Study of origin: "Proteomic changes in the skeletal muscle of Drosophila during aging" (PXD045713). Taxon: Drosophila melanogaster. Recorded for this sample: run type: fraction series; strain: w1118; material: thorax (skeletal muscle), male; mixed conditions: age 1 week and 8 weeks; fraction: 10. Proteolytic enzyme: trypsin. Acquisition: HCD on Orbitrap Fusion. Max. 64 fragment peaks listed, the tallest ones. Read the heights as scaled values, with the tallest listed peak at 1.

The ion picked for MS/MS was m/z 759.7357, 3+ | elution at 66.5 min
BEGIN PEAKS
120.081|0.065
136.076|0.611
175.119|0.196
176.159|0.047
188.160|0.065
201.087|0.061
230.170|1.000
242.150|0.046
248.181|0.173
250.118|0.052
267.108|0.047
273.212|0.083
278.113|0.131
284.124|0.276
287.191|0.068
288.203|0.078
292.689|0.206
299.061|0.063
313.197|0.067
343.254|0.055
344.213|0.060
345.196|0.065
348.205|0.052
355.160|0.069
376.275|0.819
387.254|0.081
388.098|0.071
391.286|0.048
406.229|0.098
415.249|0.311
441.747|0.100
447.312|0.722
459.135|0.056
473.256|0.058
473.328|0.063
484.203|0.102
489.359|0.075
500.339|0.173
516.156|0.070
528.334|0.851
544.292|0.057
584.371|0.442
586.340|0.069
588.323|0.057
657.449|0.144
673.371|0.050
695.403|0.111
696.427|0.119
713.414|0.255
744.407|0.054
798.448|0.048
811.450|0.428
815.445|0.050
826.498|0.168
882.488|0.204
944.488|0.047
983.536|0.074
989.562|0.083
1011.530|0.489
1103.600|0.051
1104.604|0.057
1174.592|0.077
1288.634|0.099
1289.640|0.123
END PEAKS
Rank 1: [+229.1629]-GQLPADAEYNYLEHAK[+229.1629] (very strong)
Modified residues: a TMT 6/10/11-plex tag on the N-terminus and a TMT 6/10/11-plex tag on K16
Formula: C97[13C]8H159N23[15N]2O31
Matched intensity: 79%
Backbone bonds with an ion: 14 of 15
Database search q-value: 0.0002
From protein: Tyrosine-protein phosphatase (Ptpmeg, Q9W0R3)
Protein positions: 207-222
Measured neutral mass: 2276.185 Da
Order not fixed by the main ion series: P4-A5
Peak annotations:
136.076: Imm-Y
201.087: internal AE
230.170: cleaved tag
242.150: internal QL
250.118: internal YN-CO
267.108: internal EH
278.113: internal YN
284.124: internal PAD
287.191: b1
292.689: y3²⁺
348.205: y4-H2O²⁺
355.160: internal PADA
376.275: y1
387.254: a2
415.249: b2
447.312: y2
484.203: internal PADAE
500.339: a3
528.334: b3
584.371: y3
695.403: y4-H2O
696.427: b5
713.414: y4
811.450: b6
826.498: y5
882.488: b7
983.536: a8
989.562: y6
1011.530: b8
1103.600: y7
1104.604: y7 isotope
1174.592: b9
1288.634: b10
1289.640: b10 isotope